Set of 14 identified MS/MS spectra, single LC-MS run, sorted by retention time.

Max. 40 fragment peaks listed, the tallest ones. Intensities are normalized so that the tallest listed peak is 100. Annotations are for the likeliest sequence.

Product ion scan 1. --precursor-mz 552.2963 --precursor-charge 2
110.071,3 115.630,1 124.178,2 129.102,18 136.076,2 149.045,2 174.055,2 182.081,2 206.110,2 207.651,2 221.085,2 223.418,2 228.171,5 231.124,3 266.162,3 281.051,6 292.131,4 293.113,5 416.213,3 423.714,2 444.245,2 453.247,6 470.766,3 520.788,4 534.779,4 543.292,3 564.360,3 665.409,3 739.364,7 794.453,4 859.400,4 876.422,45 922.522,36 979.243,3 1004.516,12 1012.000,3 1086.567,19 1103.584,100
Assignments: y1 182.081; y6 739.364; y7 876.422; y8 1004.516; b2 228.171; b5 564.360; b6 665.409; b7 794.453; y2-H2O 292.131; y2-NH3 293.113; y7-NH3 859.400; b8-NH3²⁺ 453.247; precursor-H2O²⁺ 543.292; precursor 1103.584; internal-KH 266.162; imm(H) 110.071; imm(Y) 136.076
Suggested sequence: VKHKATEQY - 99%
PTMs: none
Precursor mass error: +0.9 ppm
Share of listed intensity explained: 64%
Taxon: Homo sapiens

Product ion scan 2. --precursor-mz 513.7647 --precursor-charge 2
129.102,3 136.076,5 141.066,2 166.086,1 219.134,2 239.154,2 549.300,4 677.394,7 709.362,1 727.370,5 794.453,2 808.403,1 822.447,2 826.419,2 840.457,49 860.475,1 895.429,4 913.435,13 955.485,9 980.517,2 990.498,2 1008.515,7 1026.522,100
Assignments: y2 219.134; y5 549.300; y6 677.394; y7 840.457; y8 955.485; b7 808.403; b8 895.429; y7-H2O 822.447; precursor 1026.522; imm(Y) 136.076
Suggested sequence: ADYKRSSSL - 99%
PTMs: none
Precursor mass error: +0.7 ppm
Share of listed intensity explained: 81%
Taxon: Homo sapiens

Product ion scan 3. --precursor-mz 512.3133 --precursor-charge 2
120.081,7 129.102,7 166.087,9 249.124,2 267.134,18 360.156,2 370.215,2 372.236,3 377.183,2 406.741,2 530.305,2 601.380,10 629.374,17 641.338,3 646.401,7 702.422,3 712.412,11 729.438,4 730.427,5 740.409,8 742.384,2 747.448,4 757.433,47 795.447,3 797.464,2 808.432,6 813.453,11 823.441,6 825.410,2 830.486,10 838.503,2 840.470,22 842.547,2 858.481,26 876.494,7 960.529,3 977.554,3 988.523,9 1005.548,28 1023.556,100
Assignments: y7 838.503; b8 842.547
Suggested sequence: GKKIKSLSY - 85%
PTMs: none
Precursor mass error: -0.4 ppm
Share of listed intensity explained: 1%
Taxon: Homo sapiens
Likely interfering peptide: SKRTGVQTF [z=2] - y1 166.087; y2 267.134; b3 372.236; b5 530.305; b6 629.374; b7 757.433; y7 808.432; b8 858.481

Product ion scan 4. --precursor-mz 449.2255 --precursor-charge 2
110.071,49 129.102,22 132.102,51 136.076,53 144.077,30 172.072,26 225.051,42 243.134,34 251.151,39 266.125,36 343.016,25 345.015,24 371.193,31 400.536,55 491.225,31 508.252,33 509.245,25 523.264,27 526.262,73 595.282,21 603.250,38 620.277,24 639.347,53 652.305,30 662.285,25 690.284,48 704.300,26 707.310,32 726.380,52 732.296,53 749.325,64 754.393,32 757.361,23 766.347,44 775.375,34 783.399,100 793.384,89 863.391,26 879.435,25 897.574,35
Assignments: y1 132.102; y4 526.262; y5 639.347; y6 726.380; y7 783.399; b2 172.072; b5 509.245; b7 766.347; y2-H2O 243.134; y3-H2O 371.193; y4-H2O 508.252; b6-NH3 620.277; b7-NH3 749.325; a2 144.077; internal-LH 251.151; internal-HQ 266.125; imm(H) 110.071
Suggested sequence: NGSLHQEL - 99%
PTMs: none
Precursor mass error: +1.4 ppm
Share of listed intensity explained: 48%
Taxon: Homo sapiens

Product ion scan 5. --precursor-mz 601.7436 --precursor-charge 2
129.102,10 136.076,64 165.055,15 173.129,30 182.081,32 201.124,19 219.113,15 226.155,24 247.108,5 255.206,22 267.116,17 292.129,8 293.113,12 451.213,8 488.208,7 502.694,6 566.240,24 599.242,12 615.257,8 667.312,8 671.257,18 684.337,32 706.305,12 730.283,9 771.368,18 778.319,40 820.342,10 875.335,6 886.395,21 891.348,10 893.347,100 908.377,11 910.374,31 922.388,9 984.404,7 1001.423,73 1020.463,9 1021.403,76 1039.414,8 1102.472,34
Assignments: y1 182.081; y7 908.377; y8 1039.414; b3 451.213; b4 566.240; b6 778.319; b7 893.347; b8 1021.403; y2-H2O 292.129; y2-NH3 293.113; y7-NH3 891.348; b7-H2O 875.335; b8-NH3²⁺ 502.694; a2 267.116; imm(Y) 136.076
Suggested sequence: YMRDPDDQY - 99%
PTMs: none
Precursor mass error: +1.4 ppm
Share of listed intensity explained: 48%
Taxon: Homo sapiens
Likely interfering peptide: VTDDSPKYNY [z=2] - b2 201.124; y5 684.337; y6 771.368; y7 886.395; y8 1001.423; b9 1020.463; y9 1102.472

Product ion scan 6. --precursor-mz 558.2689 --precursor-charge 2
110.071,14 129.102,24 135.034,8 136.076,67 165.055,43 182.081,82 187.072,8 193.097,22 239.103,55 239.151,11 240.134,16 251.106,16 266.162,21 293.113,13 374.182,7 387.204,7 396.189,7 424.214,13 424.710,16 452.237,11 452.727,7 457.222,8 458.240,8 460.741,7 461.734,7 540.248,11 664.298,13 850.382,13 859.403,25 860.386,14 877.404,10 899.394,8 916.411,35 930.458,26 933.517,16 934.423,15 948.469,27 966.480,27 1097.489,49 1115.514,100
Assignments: y2 251.106; y6 664.298; y7 850.382; b2 266.162; b3 452.237; b8 966.480; b6-NH3²⁺ 374.182; b7-H2O²⁺ 424.214; b7-NH3²⁺ 424.710; b8-H2O 948.469; imm(H) 110.071
Suggested sequence: HKWPTNTTM - 99%
PTMs: none
Precursor mass error: +0.3 ppm
Share of listed intensity explained: 20%
Taxon: Homo sapiens

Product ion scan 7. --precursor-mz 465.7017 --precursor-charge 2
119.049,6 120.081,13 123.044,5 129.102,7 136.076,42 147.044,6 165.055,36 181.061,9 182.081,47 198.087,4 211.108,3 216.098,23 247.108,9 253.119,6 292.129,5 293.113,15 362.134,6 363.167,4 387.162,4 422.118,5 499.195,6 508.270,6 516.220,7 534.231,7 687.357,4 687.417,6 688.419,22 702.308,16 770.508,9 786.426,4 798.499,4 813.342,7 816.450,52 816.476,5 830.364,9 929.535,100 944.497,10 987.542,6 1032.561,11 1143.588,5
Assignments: y1 182.081; b2 216.098; b3 363.167; b6 534.231; y2-H2O 292.129; y2-NH3 293.113; b2-H2O 198.087; b6-H2O 516.220; imm(F) 120.081; imm(Y) 136.076
Suggested sequence: SQFGGGSQY - 99%
PTMs: none
Precursor mass error: +1.0 ppm
Share of listed intensity explained: 30%
Taxon: Homo sapiens

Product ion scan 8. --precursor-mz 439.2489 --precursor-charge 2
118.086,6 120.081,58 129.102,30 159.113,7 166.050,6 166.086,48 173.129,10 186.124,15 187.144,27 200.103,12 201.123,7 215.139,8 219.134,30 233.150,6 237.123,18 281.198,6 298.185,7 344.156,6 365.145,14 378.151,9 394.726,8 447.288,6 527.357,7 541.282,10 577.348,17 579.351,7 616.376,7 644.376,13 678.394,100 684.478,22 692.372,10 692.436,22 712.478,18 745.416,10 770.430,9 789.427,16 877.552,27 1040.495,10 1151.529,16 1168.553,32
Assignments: y1 166.086; y2 237.123; y5 577.348; y6 678.394; b2 200.103; y7-NH3 789.427; y7-H2O²⁺ 394.726; imm(F) 120.081
Suggested sequence: AQTLRAAF - 99%
PTMs: none
Precursor mass error: +1.7 ppm
Share of listed intensity explained: 40%
Taxon: Homo sapiens

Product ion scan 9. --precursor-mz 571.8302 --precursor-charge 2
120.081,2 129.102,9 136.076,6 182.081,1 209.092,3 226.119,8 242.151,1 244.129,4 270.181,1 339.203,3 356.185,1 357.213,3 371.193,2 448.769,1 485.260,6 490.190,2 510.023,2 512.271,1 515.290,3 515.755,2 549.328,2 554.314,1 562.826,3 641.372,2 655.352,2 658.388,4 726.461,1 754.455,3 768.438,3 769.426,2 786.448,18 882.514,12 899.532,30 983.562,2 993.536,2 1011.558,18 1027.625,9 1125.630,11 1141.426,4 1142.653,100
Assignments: y5 658.388; y6 786.448; y7 899.532; y8 1027.625; b2 244.129; b3 357.213; b5 641.372; b6 754.455; b7 882.514; b8 1011.558; y3-H2O 371.193; y4-NH3 485.260; y6-H2O 768.438; y6-NH3 769.426; b2-H2O 226.119; b3-H2O 339.203; a6 726.461; a8 983.562; precursor-H2O²⁺ 562.826; precursor 1142.653; internal-LQ 242.151
Suggested sequence: DKLQRLQEL - 99%
PTMs: none
Precursor mass error: +0.3 ppm
Share of listed intensity explained: 81%
Taxon: Homo sapiens

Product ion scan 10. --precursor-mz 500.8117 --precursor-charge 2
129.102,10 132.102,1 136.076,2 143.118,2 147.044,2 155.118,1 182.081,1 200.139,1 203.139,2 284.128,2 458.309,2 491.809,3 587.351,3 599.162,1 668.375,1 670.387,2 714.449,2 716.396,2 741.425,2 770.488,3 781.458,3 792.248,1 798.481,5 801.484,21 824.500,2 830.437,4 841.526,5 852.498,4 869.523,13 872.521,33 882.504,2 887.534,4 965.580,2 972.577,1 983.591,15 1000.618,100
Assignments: y1 132.102; y2 203.139; y6 714.449; y7 801.484; y8 872.521; b2 200.139; b7 798.481; b8 869.523; b6-NH3 668.375; b7-NH3 781.458; b8-NH3 852.498; a7 770.488; a8 841.526; precursor-H2O²⁺ 491.809; precursor 1000.618
Suggested sequence: KASLRELAL - 99%
PTMs: none
Precursor mass error: +1.2 ppm
Share of listed intensity explained: 76%
Taxon: Homo sapiens

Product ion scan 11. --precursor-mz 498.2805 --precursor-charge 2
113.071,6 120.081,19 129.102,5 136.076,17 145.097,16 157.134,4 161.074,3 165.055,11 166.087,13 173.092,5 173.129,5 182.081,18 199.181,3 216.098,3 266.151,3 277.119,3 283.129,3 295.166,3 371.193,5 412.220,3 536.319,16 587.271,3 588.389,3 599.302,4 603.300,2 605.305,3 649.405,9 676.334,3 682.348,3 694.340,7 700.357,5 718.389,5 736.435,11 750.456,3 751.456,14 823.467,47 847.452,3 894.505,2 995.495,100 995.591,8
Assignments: y4 536.319; y5 649.405; y6 736.435; y7 823.467; y8 894.505; b2 173.092; a2 145.097; imm(F) 120.081
Suggested sequence: TASSIFRTL - 99%
PTMs: none
Precursor mass error: +1.7 ppm
Share of listed intensity explained: 31%
Taxon: Homo sapiens

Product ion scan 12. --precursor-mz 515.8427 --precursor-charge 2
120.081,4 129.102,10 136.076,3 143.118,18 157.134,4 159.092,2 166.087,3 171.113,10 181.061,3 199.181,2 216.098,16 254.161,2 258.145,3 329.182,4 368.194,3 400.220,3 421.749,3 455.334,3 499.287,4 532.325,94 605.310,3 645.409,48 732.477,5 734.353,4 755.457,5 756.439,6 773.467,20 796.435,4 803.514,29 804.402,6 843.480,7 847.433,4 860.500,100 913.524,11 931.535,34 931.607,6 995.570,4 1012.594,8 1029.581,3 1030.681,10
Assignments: y1 166.087; y6 732.477; y7 803.514; y8 931.607; precursor 1030.681; imm(F) 120.081
Suggested sequence: VKALIRALF - 90%
PTMs: none
Precursor mass error: +0.9 ppm
Share of listed intensity explained: 11%
Taxon: Homo sapiens
Likely interfering peptide: VASQLPRIF [z=2] - b2 171.113; b3 258.145; b5 499.287; y4 532.325; y5 645.409; y6 773.467; y7 860.500; y8 931.535

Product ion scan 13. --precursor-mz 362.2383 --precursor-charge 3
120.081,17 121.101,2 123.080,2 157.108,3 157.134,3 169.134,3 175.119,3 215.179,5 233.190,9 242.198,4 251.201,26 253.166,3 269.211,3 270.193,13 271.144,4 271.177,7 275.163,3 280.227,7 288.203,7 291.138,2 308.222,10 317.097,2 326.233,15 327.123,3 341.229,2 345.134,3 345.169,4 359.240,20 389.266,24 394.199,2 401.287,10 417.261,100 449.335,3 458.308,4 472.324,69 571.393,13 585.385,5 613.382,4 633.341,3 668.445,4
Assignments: y2 288.203; y3 401.287; y4 472.324; y5 571.393; y6 668.445; b2 270.193; b3 417.261; b5 613.382; y2-NH3 271.177; b2-NH3 253.166; a2 242.198; a3 389.266; a5 585.385; internal-AIR 341.229; imm(F) 120.081
Suggested sequence: RLFPVAIRL - 99%
PTMs: none
Precursor mass error: +1.3 ppm
Share of listed intensity explained: 66%
Taxon: Homo sapiens

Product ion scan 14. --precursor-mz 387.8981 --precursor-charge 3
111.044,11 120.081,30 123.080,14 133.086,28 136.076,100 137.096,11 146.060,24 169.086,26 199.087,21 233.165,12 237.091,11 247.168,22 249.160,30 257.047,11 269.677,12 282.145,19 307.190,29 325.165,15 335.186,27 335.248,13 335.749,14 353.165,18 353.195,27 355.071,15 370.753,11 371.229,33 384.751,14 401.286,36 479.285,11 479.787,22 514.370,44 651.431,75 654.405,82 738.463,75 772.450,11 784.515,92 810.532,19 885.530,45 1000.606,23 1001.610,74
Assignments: y3 401.286; y4 514.370; y5 651.431; y6 738.463; y7 885.530; a2 249.160; imm(F) 120.081; imm(Y) 136.076
Suggested sequence: YIFSHILRL - 99%
PTMs: none
Precursor mass error: +1.6 ppm
Share of listed intensity explained: 36%
Taxon: Homo sapiens

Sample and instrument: Biological source: Homo sapiens. Enzyme: none (no digestion step). Instrument used: Orbitrap Ascend.